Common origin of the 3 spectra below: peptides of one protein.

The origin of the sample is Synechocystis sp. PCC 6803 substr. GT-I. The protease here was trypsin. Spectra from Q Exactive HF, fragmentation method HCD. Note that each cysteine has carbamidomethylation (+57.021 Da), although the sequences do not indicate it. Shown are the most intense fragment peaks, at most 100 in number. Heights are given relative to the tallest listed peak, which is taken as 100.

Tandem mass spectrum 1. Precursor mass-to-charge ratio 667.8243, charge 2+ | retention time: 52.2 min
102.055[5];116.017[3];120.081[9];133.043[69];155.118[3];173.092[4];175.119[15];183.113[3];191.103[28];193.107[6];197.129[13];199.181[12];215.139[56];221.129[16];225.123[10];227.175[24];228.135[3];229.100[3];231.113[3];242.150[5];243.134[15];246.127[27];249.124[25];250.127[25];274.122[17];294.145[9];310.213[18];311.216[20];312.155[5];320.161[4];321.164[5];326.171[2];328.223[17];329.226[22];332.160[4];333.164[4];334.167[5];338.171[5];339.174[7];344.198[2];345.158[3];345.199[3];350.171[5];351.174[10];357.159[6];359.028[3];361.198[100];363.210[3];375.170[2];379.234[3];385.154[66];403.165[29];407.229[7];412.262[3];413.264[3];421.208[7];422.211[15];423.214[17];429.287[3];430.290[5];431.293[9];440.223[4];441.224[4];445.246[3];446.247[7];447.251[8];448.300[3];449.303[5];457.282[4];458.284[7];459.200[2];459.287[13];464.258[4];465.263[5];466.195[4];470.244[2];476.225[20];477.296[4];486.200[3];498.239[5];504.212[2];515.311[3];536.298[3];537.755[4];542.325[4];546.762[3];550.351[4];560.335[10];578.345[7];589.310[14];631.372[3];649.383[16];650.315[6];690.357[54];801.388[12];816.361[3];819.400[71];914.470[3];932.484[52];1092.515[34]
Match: ELCLETIDWR, probability 0.99
Ion assignments: a1 102.06, C(cam) immonium 133.04, y1 175.12, a2 215.14, b2-H2O 225.12, b2 243.13, int. LC-CO 246.13, int. LC 274.12, y2 361.20, a3 375.17, b3-H2O 385.15, b3 403.17, y3-NH3 459.20, y3 476.23, b4-H2O 498.24, int. CLET 504.21, y8-H2O^2 537.76, y8^2 546.76, y4 589.31, y5 690.36, y6-H2O 801.39, y6 819.40, y7-H2O 914.47, y7 932.48, y8 1092.52

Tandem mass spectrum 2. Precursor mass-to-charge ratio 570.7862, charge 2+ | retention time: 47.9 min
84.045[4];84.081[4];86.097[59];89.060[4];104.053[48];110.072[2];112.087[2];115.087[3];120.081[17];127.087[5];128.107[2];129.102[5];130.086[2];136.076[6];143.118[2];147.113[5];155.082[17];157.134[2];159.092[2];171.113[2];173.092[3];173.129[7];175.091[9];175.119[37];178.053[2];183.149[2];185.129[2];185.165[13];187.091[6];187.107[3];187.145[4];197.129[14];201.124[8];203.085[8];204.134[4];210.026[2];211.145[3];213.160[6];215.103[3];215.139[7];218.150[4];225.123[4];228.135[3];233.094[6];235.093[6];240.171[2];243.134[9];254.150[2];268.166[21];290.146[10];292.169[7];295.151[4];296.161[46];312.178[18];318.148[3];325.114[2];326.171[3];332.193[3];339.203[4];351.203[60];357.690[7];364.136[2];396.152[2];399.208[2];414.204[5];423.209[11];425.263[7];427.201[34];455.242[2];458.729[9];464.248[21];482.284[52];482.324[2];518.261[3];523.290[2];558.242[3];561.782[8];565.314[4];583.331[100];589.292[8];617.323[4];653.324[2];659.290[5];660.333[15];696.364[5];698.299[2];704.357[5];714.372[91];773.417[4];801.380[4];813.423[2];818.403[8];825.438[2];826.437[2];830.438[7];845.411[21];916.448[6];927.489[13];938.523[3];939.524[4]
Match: (pyro)-QLAMMTGLHR, probability 0.99
Ion assignments: a1 84.05, L/I immonium 86.10, M immonium 104.05, H immonium 110.07, R-NH3 immonium 112.09, int. GL-CO 143.12, int. LA-CO 157.13, int. GL 171.11, int. AM-CO 175.09, y1 175.12, int. LA 185.13, a2 197.13, int. AM 203.09, b2 225.12, int. MT 233.09, a3 268.17, y5^2 292.17, y2-NH3 295.15, b3 296.16, y2 312.18, y6^2 357.69, int. MMT 364.14, a4 399.21, y7-H2O^2 414.20, y7^2 423.21, y3 425.26, b4 427.20, y8^2 458.73, y4 482.28, b5 558.24, p-H2O^2 561.78, y5 583.33, b6 659.29, y6-H2O 696.36, b7-H2O 698.30, y6 714.37, y7 845.41, y8 916.45

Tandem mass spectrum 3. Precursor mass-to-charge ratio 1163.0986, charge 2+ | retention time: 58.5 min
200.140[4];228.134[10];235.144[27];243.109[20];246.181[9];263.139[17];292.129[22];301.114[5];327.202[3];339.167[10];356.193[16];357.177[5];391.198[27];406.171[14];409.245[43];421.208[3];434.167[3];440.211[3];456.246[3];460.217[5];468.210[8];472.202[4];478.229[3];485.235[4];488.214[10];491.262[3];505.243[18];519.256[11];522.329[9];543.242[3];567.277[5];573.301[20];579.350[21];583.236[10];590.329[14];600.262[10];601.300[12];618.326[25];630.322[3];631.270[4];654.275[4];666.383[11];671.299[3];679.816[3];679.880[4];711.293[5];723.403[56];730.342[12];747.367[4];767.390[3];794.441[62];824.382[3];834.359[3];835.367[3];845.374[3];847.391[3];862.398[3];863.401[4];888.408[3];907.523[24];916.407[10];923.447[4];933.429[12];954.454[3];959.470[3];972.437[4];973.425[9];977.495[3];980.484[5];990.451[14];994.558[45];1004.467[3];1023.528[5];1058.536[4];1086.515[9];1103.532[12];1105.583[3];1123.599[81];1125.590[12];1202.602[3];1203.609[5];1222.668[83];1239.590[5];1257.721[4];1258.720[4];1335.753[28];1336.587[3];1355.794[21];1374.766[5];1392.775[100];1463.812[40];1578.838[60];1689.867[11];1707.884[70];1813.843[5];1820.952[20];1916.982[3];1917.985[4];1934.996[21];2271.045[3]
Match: VYQNLEDAGLVESIAGSGIYVK, probability 0.99
Ion assignments: int. NL-CO 200.14, int. NL 228.13, a2 235.14, int. QN 243.11, y2 246.18, b2 263.14, int. YQ 292.13, int. NLE-H2O 339.17, int. QNL 356.19, int. NLE 357.18, b3 391.20, int. YQN 406.17, y3 409.25, int. SGIY 421.21, int. NLED 472.20, int. QNLE 485.24, b4-NH3 488.21, b4 505.24, int. YQNL 519.26, y4 522.33, y5 579.35, a5 590.33, b5-NH3 601.30, b5 618.33, y6 666.38, y7 723.40, b6-NH3 730.34, b6 747.37, y8 794.44, b7-NH3 845.37, b7 862.40, b7 iso1 863.40, y9 907.52, b8-NH3 916.41, b8 933.43, b9-H2O 972.44, b9-NH3 973.43, b9 990.45, y10 994.56, y20-NH3^2 1023.53, b10-NH3 1086.52, b10 1103.53, y11-H2O 1105.58, y11 1123.60, b11 1202.60, b11 iso1 1203.61, y12 1222.67, y13 1335.75, y14-H2O 1374.77, y14 1392.78, y15 1463.81, y16 1578.84, y17-H2O 1689.87, y17 1707.88, y18 1820.95, y19-NH3 1917.99, y19 1935.00

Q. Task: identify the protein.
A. Sll1961 protein (sll1961, P73804).

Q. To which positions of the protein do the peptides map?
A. QLAMMTGLHR (87-96), VYQNLEDAGLVESIAGSGIYVK (102-123), ELCLETIDWR (167-176).

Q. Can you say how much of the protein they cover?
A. 42 of 388 residues; coverage 11%.